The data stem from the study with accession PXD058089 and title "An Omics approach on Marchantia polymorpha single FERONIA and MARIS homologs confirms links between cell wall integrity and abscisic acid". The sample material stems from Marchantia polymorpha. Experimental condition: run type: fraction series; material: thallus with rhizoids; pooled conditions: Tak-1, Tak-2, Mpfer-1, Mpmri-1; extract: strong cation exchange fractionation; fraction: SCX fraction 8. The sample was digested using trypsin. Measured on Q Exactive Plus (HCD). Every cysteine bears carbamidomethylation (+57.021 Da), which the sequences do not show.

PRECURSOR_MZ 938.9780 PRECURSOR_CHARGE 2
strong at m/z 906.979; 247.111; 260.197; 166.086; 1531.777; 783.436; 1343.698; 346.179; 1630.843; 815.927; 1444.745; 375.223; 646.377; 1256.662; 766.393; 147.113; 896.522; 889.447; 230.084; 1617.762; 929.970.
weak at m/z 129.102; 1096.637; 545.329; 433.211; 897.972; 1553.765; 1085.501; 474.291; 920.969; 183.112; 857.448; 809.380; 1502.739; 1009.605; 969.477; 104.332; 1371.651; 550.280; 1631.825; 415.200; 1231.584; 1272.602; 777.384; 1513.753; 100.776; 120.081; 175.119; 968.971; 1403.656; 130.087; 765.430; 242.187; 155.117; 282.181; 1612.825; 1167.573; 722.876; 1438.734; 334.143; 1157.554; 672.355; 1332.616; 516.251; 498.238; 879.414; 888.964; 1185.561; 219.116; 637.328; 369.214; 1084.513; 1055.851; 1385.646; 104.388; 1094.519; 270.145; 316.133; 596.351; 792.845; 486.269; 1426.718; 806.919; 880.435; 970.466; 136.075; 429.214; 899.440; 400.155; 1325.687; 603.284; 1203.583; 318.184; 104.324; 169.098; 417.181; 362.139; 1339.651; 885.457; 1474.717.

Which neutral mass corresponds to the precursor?
It is 1875.941 Da, since (m/z − 1.00728) × 2 gives that value.

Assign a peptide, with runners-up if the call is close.
VM(ox)VSTSCSLLHTAVDLK
Estimated confidence: 99%

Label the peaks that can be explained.
147.113 -> y1; 260.197 -> y2; 375.223 -> y3; 474.291 -> y4; 545.329 -> y5; 646.377 -> y6; 783.436 -> y7; 896.522 -> y8; 1009.605 -> y9; 1096.637 -> y10; 1256.662 -> y11; 1343.698 -> y12; 672.355 -> y12^2; 1444.745 -> y13; 722.876 -> y13^2; 1531.777 -> y14; 766.393 -> y14^2; 1630.843 -> y15; 815.927 -> y15^2; 889.447 -> y16^2; 247.111 -> b2; 346.179 -> b3; 433.211 -> b4; 1094.519 -> b10; 1231.584 -> b11; 1332.616 -> b12; 1403.656 -> b13; 1502.739 -> b14; 1617.762 -> b15; 809.380 -> b15^2; 129.102 -> y1-H2O; 130.087 -> y1-NH3; 242.187 -> y2-H2O; 765.430 -> y7-H2O; 1325.687 -> y12-H2O; 1513.753 -> y14-H2O; 1612.825 -> y15-H2O; 806.919 -> y15-H2O^2; 857.448 -> y16-CH4SO^2; 880.435 -> y16-H2O^2; 183.112 -> b2-CH4SO; 282.181 -> b3-CH4SO; 369.214 -> b4-CH4SO; 415.200 -> b4-H2O; 516.251 -> b5-H2O; 603.284 -> b6-H2O; 1385.646 -> b13-H2O; 1438.734 -> b14-CH4SO; 1553.765 -> b15-CH4SO; 219.116 -> a2; 318.184 -> a3; 1203.583 -> a11; 906.979 -> precursor-CH4SO^2; 929.970 -> precursor-H2O^2; 316.133 -> internal M(ox)VS-H2O; 334.143 -> internal M(ox)VS

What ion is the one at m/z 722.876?
The annotation at m/z 722.876 is y13^2, which stands for the last 13 residues (TSCSLLHTAVDLK), charge 2+.

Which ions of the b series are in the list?
b2, b3, b4, b10, b11, b12, b13, b14 and b15.

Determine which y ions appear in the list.
y1, y2, y3, y4, y5, y6, y7, y8, y9, y10, y11, y12, y13, y14, y15 and y16.

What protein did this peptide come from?
5-methyltetrahydropteroyltriglutamate--homocysteine S-methyltransferase (Mp_1g04570, A0AAF6ALH6), residues 402 to 418; it is shared, with other genes numbering 1.